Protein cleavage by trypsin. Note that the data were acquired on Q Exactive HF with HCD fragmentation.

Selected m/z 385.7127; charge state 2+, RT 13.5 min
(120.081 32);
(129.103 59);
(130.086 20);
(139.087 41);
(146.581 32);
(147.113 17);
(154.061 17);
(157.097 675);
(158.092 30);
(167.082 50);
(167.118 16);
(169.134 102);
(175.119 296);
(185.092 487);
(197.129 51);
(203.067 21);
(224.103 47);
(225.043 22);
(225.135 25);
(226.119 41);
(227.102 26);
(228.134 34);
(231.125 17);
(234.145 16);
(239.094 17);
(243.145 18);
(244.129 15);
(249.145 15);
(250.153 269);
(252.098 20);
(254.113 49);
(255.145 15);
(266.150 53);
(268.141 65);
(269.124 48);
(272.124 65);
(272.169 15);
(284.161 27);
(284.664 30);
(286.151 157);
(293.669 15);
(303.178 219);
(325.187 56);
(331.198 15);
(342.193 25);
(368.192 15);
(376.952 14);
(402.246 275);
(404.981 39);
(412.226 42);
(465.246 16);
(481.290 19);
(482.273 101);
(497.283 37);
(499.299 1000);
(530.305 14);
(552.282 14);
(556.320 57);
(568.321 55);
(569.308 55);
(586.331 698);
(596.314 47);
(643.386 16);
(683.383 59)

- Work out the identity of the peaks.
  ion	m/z
y1	175.119
y2	303.178
y3	402.246
y4	499.299
y4^2	250.153
y5	586.331
y5^2	293.669
y6	683.383
y6^2	342.193
b2	185.092
b3	272.124
y1-NH3	158.092
y2-NH3	286.151
y4-H2O	481.290
y4-NH3	482.273
y5-H2O	568.321
y5-NH3	569.308
y5-H2O^2	284.664
b2-H2O	167.082
b3-H2O	254.113
a2	157.097
a3	244.129
int PV-CO	169.134
int PV	197.129
int VQ	228.134
int SPV-H2O	266.150
int SPV	284.161
int PVQ	325.187

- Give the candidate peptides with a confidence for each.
  SPSPVQR [0.99]

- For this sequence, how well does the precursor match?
  Computed m/z 385.7114, giving +3.4 ppm error.